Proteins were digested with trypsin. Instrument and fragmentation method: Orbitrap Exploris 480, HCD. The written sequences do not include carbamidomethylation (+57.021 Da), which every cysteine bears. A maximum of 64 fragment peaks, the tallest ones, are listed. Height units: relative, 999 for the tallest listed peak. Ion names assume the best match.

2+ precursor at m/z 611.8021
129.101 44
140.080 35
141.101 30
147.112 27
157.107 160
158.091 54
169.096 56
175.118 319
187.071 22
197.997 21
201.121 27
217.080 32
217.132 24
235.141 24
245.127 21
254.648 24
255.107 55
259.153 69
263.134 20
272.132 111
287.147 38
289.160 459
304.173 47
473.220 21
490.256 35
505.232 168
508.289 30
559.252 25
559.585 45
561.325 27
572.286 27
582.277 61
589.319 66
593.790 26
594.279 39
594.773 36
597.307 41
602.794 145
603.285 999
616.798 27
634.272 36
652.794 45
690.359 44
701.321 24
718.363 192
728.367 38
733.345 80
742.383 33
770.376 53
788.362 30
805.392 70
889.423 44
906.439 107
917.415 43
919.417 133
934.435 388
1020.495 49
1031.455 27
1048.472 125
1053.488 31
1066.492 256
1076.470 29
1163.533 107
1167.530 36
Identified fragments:
* 175.118 = y1 +R
* 289.160 = y2 +N
* 505.232 = y4 +SE
* 634.272 = y5 +E
* 733.345 = y6 +V
* 919.417 = y7 +W
* 1066.492 = y8 +F
* 304.173 = b2 +RF
* 490.256 = b3 +W
* 589.319 = b4 +V
* 718.363 = b5 +E
* 805.392 = b6 +S
* 934.435 = b7 +E
* 1048.472 = b8 +N
* 157.107 = y1-H2O
* 158.091 = y1-NH3
* 272.132 = y2-NH3
* 287.147 = b2-NH3
* 473.220 = b3-NH3
* 572.286 = b4-NH3
* 788.362 = b6-NH3
* 917.415 = b7-NH3
* 1031.455 = b8-NH3
* 561.325 = a4
* 906.439 = a7
* 602.794 = p-H2O++
* 603.285 = p-NH3++
* 217.080 = int ES
Best hit: RFWVESENR (very strong)
Mods: none; Chemical formula: C54H79N17O16; Calculated monoisotopic mass: 1221.5891 Da; Precursor mass error: +0.5 ppm; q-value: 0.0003; Measured neutral mass: 1221.590 Da; Order not shown by the fragments: none